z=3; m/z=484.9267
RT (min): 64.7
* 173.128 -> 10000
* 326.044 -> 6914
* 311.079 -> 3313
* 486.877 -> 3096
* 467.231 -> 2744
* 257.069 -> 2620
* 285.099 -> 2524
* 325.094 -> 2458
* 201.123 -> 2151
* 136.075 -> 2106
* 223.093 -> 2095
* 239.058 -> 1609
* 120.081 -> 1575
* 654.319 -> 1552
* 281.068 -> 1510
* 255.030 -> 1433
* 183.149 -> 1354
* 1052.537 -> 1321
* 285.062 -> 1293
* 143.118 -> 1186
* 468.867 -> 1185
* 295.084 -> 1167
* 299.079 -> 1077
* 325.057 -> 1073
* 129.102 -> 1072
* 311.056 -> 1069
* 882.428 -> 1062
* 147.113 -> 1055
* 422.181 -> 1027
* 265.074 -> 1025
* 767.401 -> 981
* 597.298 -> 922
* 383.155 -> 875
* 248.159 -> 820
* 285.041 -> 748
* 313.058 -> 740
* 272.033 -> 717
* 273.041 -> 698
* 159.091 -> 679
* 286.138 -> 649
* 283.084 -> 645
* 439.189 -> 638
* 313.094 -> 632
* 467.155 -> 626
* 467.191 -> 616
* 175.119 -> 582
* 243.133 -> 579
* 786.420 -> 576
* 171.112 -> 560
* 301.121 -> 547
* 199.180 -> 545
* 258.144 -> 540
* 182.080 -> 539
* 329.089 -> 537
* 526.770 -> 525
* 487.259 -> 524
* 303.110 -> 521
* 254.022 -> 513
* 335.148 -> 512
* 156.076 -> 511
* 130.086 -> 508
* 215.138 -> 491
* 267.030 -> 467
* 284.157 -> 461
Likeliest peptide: SLTVGLDLGPHDTK (high)
Calculated monoisotopic mass: 1451.7620 Da; Backbone bonds with an ion: 8 of 13; Source protein: Golgi-specific brefeldin A-resistance guanine nucleotide exchange factor 1 (GBF1, Q92538); Residues: 1375-1388; Protein's organism: Homo sapiens; Peptide ends: one end was not made by the enzyme; Order not shown by the fragments: S1-L2, T3-V4, G5-L6, P10-D12
Ions assigned:
129.102 → y1-H2O
130.086 → y1-NH3
147.113 → y1
173.128 → a2
201.123 → b2
248.159 → y2
258.144 → int TVG
284.157 → b3-H2O
286.138 → int GLD
526.770 → y10^2
597.298 → y5
654.319 → y6
767.401 → y7
882.428 → y8
1052.537 → y10

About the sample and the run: Taxon: Homo sapiens. The sample: strain: hTERT ipn02.3 2lambda Schwann cell line; material: cultured Schwann cells; genotype: NF2 knockout; clone: NF2 knockout clone 3; medium: DMEM with 10% fetal bovine serum; extract: multiplexed kinase inhibitor bead (MIB) enrichment. Protease used: trypsin. Recorded with HCD fragmentation (instrument: Q Exactive HF).